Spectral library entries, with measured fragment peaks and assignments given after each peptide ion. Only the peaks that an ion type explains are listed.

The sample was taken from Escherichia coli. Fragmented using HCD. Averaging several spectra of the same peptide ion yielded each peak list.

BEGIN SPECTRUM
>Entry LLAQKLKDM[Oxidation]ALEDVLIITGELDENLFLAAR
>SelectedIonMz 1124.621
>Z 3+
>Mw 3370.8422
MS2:
(102.0557 : 9) imm E,
(104.0537 : 7) imm M,
(159.0775 : 13) int(TG),
(175.1198 : 36) y1,
(187.0717 : 9) int(GE),
(199.1814 : 10) a2,
(215.1399 : 16) int(IT),
(246.1570 : 44) y2,
(288.1202 : 26) int(TGE),
(300.1590 : 7) int(GEL),
(317.1941 : 64) y3,
(430.2795 : 50) y4,
(577.3484 : 70) y5,
(690.4354 : 23) y6,
(804.4771 : 38) y7,
(915.5121 : 10) y8-18,
(933.5186 : 42) y8,
(1048.5476 : 100) y9,
(1161.6302 : 45) y10,
(1290.6810 : 14) y11,
(1347.6953 : 53) y12,
(1448.7454 : 38) y13,
(1561.8341 : 12) y14
END SPECTRUM
Confidence in the match: very high, 99%

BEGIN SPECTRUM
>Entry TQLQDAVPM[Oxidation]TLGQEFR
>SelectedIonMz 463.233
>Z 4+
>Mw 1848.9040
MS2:
(101.0716 : 10) imm Q,
(175.1194 : 18) y1,
(230.1144 : 42) b2,
(244.0933 : 10) int(QD),
(286.1404 : 10) int(DAV),
(322.1881 : 28) y2,
(343.1984 : 12) b3,
(357.1775 : 13) int(LQD),
(579.2907 : 13) y4,
(586.2845 : 16) b5,
(636.3109 : 100) y5,
(639.3125 : 15) b6-18,
(640.3050 : 8) b6-18+i,
(657.3209 : 19) b6,
(738.3802 : 9) b7-18,
(739.3700 : 11) b7-17,
(749.3952 : 39) y6,
(756.3904 : 23) b7,
(850.4430 : 79) y7
END SPECTRUM
Confidence in the match: high, 90%
Also possible: TQLQDAVP[Oxidation]MTLGQEFR [very low, 10%]

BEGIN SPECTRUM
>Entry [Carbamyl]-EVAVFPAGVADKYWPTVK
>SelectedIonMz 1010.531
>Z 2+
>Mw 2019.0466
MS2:
(120.0810 : 5) imm F,
(129.1024 : 5) y1-18,
(136.0757 : 3) imm Y,
(147.1129 : 3) y1,
(171.1128 : 3) int(VA),
(173.0557 : 11) b1,
(226.1188 : 3) int(PAG),
(244.1294 : 3) a2,
(246.1812 : 3) y2,
(270.1810 : 3) int(VAV),
(272.1240 : 45) b2,
(325.1869 : 3) int(PAGV),
(343.1610 : 100) b3,
(442.2294 : 34) b4,
(444.2823 : 14) y4,
(511.2508 : 3) int(PAGVAD),
(630.3611 : 6) y5,
(716.3842 : 16) y13^2,
(789.9183 : 9) y14^2,
(793.4237 : 4) y6,
(921.5197 : 6) y7,
(1036.5437 : 2) y8,
(1107.5798 : 6) y9,
(1263.6716 : 5) y11,
(1334.7072 : 4) y12,
(1431.7618 : 30) y13,
(1578.8309 : 11) y14
END SPECTRUM
Confidence in the match: very high, 99%